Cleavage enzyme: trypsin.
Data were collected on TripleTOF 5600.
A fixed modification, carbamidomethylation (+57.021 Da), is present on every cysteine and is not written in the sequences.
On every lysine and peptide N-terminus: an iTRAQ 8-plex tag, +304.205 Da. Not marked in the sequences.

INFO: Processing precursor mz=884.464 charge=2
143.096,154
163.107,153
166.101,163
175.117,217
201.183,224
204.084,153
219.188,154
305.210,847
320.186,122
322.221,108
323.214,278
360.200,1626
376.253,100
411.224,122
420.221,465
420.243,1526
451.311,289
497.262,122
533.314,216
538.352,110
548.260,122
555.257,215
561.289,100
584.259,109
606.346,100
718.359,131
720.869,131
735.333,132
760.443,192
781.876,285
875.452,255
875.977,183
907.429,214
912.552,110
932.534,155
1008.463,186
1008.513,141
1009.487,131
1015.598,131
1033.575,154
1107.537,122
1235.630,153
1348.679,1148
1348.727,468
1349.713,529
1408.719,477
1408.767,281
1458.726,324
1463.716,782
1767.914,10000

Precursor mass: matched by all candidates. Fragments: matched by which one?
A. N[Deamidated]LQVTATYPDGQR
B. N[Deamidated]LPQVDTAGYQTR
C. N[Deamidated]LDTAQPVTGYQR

The answer is A.

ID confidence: secure
Matched peaks: y1 = 175.117; y3 = 360.200; y6 = 735.333; y8 = 907.429; y9 = 1008.463; y10 = 1107.537; y12 = 1348.679; b1 = 420.243; b2 = 533.314; b4 = 760.443; b6 = 932.534; b7 = 1033.575; b10 = 1408.719; y5-NH3 = 555.257; prec-H2O 2+ = 875.452; prec = 1767.914; whole tag = 305.210